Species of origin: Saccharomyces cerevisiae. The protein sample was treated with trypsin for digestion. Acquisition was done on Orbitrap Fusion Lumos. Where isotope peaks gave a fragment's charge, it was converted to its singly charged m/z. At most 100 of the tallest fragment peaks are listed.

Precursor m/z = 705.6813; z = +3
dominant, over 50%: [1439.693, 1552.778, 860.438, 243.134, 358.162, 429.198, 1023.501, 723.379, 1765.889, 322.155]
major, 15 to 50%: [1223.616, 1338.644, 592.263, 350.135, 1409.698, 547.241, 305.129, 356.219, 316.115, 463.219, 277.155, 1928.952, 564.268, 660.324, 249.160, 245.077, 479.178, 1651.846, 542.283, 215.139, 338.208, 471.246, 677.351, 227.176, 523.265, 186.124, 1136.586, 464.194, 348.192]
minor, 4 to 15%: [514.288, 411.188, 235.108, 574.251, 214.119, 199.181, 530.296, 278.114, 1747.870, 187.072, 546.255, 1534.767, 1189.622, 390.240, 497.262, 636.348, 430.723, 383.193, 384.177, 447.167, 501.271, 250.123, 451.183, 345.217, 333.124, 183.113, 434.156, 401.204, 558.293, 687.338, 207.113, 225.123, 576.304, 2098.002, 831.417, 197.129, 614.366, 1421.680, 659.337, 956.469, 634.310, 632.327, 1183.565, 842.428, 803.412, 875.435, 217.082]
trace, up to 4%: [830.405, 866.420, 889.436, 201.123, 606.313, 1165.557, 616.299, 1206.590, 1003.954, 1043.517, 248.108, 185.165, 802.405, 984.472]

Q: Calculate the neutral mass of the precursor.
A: 2114.022 Da, obtained as 3 × (m/z − 1.00728).

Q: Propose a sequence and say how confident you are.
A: WYNVLTDSLYHSLNFSR
Match confidence: near certain, 99%

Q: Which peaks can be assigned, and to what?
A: a2 (322.155) | y7++ (430.723) | b3-NH3 (447.167) | b3 (464.194) | y4 (523.265) | y5 (636.348) | y6 (723.379) | y7-H2O (842.428) | y7 (860.438) | y16-NH3++ (956.469) | y8 (1023.501) | y9 (1136.586) | y10-NH3 (1206.590) | y10 (1223.616) | y11 (1338.644) | y12-H2O (1421.680) | y12 (1439.693) | y13-H2O (1534.767) | y13 (1552.778) | y14 (1651.846) | y15-H2O (1747.870) | y15 (1765.889) | y16 (1928.952)